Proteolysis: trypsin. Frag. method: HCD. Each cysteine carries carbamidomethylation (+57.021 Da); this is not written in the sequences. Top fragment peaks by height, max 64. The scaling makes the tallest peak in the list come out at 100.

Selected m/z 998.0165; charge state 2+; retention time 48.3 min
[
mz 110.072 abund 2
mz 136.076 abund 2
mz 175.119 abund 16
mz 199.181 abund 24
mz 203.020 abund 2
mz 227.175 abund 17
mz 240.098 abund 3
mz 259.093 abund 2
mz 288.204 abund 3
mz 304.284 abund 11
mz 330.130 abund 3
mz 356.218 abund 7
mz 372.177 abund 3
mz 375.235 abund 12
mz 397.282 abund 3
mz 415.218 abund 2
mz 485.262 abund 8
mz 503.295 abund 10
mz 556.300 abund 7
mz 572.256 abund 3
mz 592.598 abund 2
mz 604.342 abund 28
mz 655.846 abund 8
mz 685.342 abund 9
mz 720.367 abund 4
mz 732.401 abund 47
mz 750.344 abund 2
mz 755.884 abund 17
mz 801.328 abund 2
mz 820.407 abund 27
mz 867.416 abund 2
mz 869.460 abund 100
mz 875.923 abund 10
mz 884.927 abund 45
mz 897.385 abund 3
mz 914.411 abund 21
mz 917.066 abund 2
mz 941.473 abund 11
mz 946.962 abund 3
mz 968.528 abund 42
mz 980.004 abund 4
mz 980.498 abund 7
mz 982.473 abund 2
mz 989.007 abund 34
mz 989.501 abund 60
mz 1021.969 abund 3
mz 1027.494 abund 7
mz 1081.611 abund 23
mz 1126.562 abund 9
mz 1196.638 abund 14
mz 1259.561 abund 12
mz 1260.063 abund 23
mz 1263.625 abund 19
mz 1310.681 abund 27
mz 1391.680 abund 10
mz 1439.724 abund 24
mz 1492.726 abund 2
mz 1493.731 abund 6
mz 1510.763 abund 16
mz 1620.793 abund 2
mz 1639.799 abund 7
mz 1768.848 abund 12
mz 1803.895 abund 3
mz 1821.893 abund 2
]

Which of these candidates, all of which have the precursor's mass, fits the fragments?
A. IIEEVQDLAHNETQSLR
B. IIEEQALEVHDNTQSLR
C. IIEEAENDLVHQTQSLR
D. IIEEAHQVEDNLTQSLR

Final answer: C, IIEEAENDLVHQTQSLR.

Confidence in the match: 0.99
Ions assigned: imm(H) = 110.072, y1 = 175.119, a2 = 199.181, b2 = 227.175, int(EE) = 259.093, y2 = 288.204, int(EEA) = 330.130, b3 = 356.218, int(IEE) = 372.177, y3 = 375.235, b4 = 485.262, y4 = 503.295, b5 = 556.300, y5 = 604.342, y11++ = 655.846, b6 = 685.342, y12++ = 720.367, y6 = 732.401, y13++ = 755.884, y14++ = 820.407, y7 = 869.460, y15-H2O++ = 875.923, y15++ = 884.927, b8-NH3 = 897.385, b8 = 914.411, y16++ = 941.473, y8 = 968.528, precursor-H2O++ = 989.007, precursor-NH3++ = 989.501, b9 = 1027.494, y9 = 1081.611, b10 = 1126.562, y10 = 1196.638, b11 = 1263.625, y11 = 1310.681, b12 = 1391.680, y12 = 1439.724, b13 = 1492.726, y13-NH3 = 1493.731, y13 = 1510.763, b14 = 1620.793, y14 = 1639.799, y15 = 1768.848